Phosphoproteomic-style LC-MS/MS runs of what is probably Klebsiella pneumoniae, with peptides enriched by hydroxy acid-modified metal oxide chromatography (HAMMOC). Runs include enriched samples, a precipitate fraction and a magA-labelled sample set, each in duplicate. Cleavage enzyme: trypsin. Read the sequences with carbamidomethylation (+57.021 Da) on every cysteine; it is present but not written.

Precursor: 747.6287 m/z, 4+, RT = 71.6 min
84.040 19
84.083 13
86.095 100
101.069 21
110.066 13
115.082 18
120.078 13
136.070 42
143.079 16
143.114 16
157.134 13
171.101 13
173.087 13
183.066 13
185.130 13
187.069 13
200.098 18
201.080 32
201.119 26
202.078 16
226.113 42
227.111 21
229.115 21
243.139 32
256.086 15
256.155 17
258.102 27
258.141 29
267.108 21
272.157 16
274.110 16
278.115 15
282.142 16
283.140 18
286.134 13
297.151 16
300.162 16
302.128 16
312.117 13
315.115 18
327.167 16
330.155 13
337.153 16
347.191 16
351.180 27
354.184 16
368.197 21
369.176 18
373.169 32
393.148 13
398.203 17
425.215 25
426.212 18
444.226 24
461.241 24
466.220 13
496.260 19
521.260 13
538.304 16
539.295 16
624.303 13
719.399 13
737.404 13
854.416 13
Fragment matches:
- y3 +AEK, 347.19
- y4 +N, 461.24
- y5 +Y, 624.30
- b3 +GPQ, 283.14
- b4 +A, 354.18
- b5 +A, 425.22
- b6 +L, 538.30
- b8 +AQ, 737.40
- y2-H2O, 258.14
- y4-NH3, 444.23
- b4-NH3, 337.15
- b6-NH3, 521.26
- b8-H2O, 719.40
- int ASD, 274.11
- int LDA, 300.16
- int PQAA, 368.20
- int SGLD, 373.17
- int NDY, 393.15
- imm(K-NH3), 84.08
- imm(L/I), 86.10
- imm(Q), 101.07
Match: GPQAALAQISGLDAASDVVAEAVNDYNAEK (very likely, 90%)
Chemical formula: C127H203N35O48 | Monoisotopic mass: 2986.4520 Da | Precursor error: +11.3 ppm | Share of listed intensity explained: 37% | Order not fixed by the main ion series: G1-Q3, A7-Q8, I9-D25, A28-K30